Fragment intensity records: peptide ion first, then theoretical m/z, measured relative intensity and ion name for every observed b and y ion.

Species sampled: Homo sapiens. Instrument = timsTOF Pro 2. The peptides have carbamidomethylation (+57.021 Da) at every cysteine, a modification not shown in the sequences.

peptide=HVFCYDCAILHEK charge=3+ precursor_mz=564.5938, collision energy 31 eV
mz 237.135 abund 178 (b2); mz 276.155 abund 410 (y2)
mz 413.214 abund 589 (y3); mz 435.729 abund 642 (y7²⁺)
mz 526.298 abund 981 (y4); mz 544.234 abund 749 (b4)
mz 639.382 abund 178 (y5); mz 654.789 abund 446 (y10²⁺)
mz 707.297 abund 482 (b5); mz 710.420 abund 178 (y6)
mz 822.324 abund 642 (b6); mz 870.450 abund 214 (y7)
mz 985.477 abund 999 (y8); mz 1279.560 abund 357 (b10)

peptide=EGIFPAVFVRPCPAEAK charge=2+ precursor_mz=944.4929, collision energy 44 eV
mz 218.150 abund 76 (y2); mz 300.155 abund 999 (b3)
mz 347.193 abund 447 (y3); mz 418.230 abund 76 (y4)
mz 447.224 abund 356 (b4); mz 515.282 abund 416 (y5)
mz 615.314 abund 182 (b6); mz 714.382 abund 83 (b7)
mz 772.366 abund 356 (y7); mz 928.467 abund 272 (y8)
mz 960.519 abund 340 (b9); mz 1027.535 abund 310 (y9)
mz 1116.620 abund 76 (b10); mz 1174.604 abund 197 (y10)
mz 1273.672 abund 212 (y11); mz 1344.709 abund 76 (y12)
mz 1441.762 abund 310 (y13); mz 1541.793 abund 272 (b14)

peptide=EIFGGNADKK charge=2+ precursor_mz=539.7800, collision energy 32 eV
mz 243.134 abund 53 (b2); mz 275.208 abund 230 (y2)
mz 390.202 abund 87 (b3); mz 390.235 abund 102 (y3)
mz 461.272 abund 120 (y4); mz 504.245 abund 68 (b5)
mz 575.315 abund 122 (y5); mz 632.336 abund 209 (y6)
mz 689.325 abund 60 (b7); mz 689.358 abund 999 (y7)
mz 836.426 abund 583 (y8)

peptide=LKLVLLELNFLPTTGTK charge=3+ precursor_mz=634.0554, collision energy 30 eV
mz 242.186 abund 115 (b2); mz 302.669 abund 235 (y6²⁺)
mz 406.230 abund 303 (y4); mz 454.339 abund 188 (b4)
mz 507.277 abund 179 (y5); mz 518.842 abund 184 (b9²⁺)
mz 546.308 abund 47 (y10²⁺); mz 567.423 abund 213 (b5)
mz 604.330 abund 999 (y6); mz 667.372 abund 184 (y12²⁺)
mz 680.507 abund 171 (b6); mz 717.414 abund 226 (y7)
mz 809.549 abund 162 (b7); mz 864.483 abund 90 (y8)
mz 978.525 abund 299 (y9); mz 1036.677 abund 43 (b9)
mz 1091.609 abund 94 (y10); mz 1183.745 abund 64 (b10)
mz 1220.652 abund 43 (y11)

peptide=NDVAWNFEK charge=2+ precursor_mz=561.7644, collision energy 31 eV
mz 230.077 abund 209 (b2); mz 276.155 abund 62 (y2)
mz 329.146 abund 608 (b3); mz 400.183 abund 213 (b4)
mz 423.224 abund 417 (y3); mz 537.267 abund 999 (y4)
mz 723.346 abund 626 (y5); mz 794.383 abund 995 (y6)
mz 893.452 abund 821 (y7); mz 1008.479 abund 49 (y8)